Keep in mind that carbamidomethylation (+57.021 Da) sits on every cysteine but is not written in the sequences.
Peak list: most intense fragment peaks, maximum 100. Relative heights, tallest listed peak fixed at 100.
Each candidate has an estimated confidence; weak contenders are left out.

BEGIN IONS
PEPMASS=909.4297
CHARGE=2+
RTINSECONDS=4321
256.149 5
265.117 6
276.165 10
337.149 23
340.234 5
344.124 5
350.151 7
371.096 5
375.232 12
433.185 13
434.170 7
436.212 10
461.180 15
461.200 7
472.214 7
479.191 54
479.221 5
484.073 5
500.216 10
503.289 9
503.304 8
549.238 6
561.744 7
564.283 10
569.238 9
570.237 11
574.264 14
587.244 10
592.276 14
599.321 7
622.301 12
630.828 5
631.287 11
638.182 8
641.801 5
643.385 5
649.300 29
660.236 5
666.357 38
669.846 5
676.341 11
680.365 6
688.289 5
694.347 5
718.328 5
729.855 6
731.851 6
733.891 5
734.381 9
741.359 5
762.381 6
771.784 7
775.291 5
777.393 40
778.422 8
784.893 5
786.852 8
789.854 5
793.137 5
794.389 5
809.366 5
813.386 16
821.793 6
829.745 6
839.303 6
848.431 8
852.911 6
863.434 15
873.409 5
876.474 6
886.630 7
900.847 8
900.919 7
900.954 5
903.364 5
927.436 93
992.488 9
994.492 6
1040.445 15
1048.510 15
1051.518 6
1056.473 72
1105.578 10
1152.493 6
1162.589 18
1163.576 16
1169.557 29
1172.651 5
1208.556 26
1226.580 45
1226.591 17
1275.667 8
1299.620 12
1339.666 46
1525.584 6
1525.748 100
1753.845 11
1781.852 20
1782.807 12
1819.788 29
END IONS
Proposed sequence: EYWLGLENM[Oxidation]YQVTR
Reliability: 0.99
Modified residues: oxidation on M9
Formula: C82H120N20O25S
Explained intensity: 55%
Measured neutral mass: 1816.845 Da
Residues the ladder does not order: E1-Y2, T13-R14
What each peak is: y2 (276.165) | y3 (375.232) | y4 (503.289) | y5 (666.357) | y6 (813.386) | y7 (927.436) | y8 (1056.473) | y9 (1169.557) | y10 (1226.580) | y11 (1339.666) | y12 (1525.748) | b3 (479.191) | b4 (592.276) | b5 (649.300) | b6 (762.381) | b9 (1152.493) | y7-CH4SO (863.434) | y10-CH4SO (1162.589) | y10-H2O (1208.556) | y11-CH4SO (1275.667) | b3-H2O (461.180) | b4-H2O (574.264) | b5-H2O (631.287) | b7-H2O (873.409) | a2 (265.117) | a4 (564.283) | a6 (734.381) | p-NH3 2+ (900.919) | int(YW) (350.151)

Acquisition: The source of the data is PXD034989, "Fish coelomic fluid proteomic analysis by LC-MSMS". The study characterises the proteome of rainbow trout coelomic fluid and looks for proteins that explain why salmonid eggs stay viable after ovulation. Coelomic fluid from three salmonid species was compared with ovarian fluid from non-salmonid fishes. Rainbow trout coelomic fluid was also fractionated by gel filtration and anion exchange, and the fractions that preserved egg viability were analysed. Protease used: trypsin. The instrument used was timsTOF Pro.